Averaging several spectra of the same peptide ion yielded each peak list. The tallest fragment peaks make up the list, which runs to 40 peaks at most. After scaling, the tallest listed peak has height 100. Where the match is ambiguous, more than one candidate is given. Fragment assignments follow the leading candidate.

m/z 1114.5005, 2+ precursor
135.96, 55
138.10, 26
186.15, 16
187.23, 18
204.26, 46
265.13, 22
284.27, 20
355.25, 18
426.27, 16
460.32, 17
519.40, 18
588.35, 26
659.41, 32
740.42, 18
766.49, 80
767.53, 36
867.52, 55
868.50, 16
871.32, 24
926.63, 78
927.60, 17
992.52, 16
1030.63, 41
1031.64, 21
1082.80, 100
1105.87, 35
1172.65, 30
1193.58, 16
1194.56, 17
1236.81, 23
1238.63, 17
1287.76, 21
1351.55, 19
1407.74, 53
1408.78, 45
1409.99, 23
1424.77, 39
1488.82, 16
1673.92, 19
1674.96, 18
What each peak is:
284.27  b3
355.25  b4
426.27  b5
460.32  y6
588.35  y8
659.41  y9
740.42  b7
926.63  y12
927.60  y12 M+1
992.52  b9
1030.63  y21^2
1105.87  p-H2O^2
1236.81  y14
1351.55  y15
1488.82  y16
Proposed peptides:
#1 APDAAWQHDM[Oxidation]YPAVAAGGGGGGR	very strong, 99%
Modifications: oxidation on M10
Calculated monoisotopic mass: 2226.9865 Da
Bond coverage: 11 of 22

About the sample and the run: Taxon: Zea mays. The peptide ions were fragmented by HCD. The fragment scans are low resolution (about ±0.5 m/z).